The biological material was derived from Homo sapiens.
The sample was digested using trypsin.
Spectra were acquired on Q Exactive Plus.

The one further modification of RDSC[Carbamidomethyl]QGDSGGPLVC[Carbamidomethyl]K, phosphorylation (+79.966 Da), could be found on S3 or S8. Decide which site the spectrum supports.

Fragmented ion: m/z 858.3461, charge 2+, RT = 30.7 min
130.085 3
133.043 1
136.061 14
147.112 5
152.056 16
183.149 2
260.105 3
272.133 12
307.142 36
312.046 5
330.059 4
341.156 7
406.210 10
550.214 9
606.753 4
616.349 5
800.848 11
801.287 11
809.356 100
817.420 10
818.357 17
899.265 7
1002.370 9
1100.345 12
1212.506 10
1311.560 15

y8 at 817.420 and b7 at 899.265 can be matched with the modification on S3, but not with it on S8. The peptide is RDS[Phospho]C[Carbamidomethyl]QGDSGGPLVC[Carbamidomethyl]K; the site is S3.

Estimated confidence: 0.99
Fragment annotation: 130.085: y1-NH3; 133.043: immonium C(cam); 147.112: y1; 260.105: internal VC[Carbamidomethyl]; 272.133: b2; 307.142: y2; 341.156: b3-H3PO4; 406.210: y3; 550.214: b11-H3PO4(2+); 606.753: b12-H3PO4(2+); 616.349: y5; 801.287: b7-H3PO4; 809.356: parent-H3PO4(2+); 817.420: y8; 899.265: b7; 1002.370: b10-H3PO4; 1100.345: b10; 1212.506: b12-H3PO4; 1311.560: b13-H3PO4